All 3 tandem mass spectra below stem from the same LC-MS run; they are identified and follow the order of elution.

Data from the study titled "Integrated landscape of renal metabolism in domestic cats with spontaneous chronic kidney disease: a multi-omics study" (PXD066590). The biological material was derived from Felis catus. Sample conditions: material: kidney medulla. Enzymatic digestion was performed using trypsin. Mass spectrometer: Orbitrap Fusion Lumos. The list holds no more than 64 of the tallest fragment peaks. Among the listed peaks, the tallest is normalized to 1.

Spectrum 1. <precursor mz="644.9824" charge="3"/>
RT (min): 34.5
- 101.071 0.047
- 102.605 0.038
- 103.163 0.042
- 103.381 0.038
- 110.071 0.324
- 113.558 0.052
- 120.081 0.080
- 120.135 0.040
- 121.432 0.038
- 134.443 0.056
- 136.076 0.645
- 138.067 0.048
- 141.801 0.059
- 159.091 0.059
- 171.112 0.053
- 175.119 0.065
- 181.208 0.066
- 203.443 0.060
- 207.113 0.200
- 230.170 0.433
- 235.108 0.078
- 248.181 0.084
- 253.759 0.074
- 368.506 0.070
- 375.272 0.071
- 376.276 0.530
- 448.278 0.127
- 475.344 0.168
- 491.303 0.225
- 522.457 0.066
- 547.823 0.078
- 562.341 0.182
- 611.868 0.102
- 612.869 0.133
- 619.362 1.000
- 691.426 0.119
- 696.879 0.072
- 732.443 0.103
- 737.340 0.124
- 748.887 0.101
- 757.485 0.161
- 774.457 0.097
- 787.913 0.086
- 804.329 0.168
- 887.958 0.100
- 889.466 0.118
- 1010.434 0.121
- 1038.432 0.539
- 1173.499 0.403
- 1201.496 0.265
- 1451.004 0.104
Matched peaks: y1 376.276, y2 491.303, y3 562.341, y4 619.362, y5 732.443, y11^2+ 748.887, b2 235.108, b9 1038.432, b10 1201.496, a2 207.113, a9 1010.434, a10 1173.499, internal IG 171.112, imm Y 136.076, intact tag 230.170
Proposed peptide: AYSDMREANYIGADK(+229.16), 0.99

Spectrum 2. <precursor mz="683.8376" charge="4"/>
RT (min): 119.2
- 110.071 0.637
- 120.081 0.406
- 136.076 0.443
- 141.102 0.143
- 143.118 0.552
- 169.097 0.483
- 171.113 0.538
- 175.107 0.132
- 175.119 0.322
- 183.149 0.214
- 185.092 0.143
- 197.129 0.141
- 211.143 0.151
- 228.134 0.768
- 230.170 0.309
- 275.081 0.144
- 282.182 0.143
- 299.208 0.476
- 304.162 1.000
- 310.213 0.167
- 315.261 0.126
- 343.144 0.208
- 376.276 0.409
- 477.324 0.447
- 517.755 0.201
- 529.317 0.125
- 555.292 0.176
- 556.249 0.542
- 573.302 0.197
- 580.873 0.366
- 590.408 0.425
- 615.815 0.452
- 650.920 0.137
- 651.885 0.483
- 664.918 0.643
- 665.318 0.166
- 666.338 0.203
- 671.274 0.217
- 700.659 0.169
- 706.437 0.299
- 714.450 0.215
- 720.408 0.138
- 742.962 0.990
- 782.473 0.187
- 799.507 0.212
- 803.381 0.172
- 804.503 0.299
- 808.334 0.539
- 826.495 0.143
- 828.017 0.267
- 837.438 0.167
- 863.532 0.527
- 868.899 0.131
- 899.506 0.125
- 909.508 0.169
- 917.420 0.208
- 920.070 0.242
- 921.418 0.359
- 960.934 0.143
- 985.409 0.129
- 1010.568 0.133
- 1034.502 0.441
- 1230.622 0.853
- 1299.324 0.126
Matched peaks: y1 175.119, y2 304.162, y4 556.249, y5 671.274, y6 808.334, y7 921.418, y8 1034.502, y8^2+ 517.755, y10 1230.622, y10^2+ 615.815, y11^2+ 666.338, y13^2+ 803.381, y14^2+ 868.899, y15^2+ 917.420, y16^2+ 960.934, b2 171.113, b3 228.134, b10 899.506, a2 143.118, internal PA-CO 141.102, internal PA 169.097, internal SP 185.092, internal VP 197.129, internal NC(+57.02) 275.081, internal PAL 282.182, internal PVL 310.213, internal PMN 343.144, internal PALGFS 573.302, imm H 110.071, imm F 120.081
Proposed peptide: AVGVPALGFSPMNC(+57.02)TPVLLHDHDER, 0.99

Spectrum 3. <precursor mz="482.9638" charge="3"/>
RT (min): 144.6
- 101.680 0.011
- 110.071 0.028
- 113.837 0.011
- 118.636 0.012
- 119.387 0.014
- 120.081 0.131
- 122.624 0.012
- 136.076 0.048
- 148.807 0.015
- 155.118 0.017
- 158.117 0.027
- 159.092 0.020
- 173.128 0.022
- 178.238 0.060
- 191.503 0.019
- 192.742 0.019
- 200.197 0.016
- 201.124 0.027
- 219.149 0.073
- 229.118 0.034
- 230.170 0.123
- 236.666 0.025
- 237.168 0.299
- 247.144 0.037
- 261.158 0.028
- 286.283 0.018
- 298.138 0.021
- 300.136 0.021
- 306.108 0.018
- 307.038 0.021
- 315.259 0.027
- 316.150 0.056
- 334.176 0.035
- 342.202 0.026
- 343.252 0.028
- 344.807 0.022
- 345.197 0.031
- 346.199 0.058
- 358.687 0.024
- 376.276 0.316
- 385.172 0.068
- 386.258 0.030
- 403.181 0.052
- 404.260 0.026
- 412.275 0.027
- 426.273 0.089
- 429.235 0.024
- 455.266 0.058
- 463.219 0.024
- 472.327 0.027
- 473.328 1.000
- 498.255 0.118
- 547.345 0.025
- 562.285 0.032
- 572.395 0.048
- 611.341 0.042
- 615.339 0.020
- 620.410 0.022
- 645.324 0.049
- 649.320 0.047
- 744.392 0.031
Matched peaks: y1 376.276, y2 473.328, y2^2+ 237.168, y3 572.395, b2 247.144, b3 334.176, b6 649.320, b7-H2O 744.392, a2 219.149, internal SI-CO 173.128, internal SI 201.124, internal DL 229.118, internal ISD-H2O 298.138, internal ISD 316.150, internal DLL 342.202, internal SISD 403.181, internal ISDL 429.235, imm F 120.081, intact tag 230.170
Proposed peptide: FVSISDLLVPK(+229.16), 0.99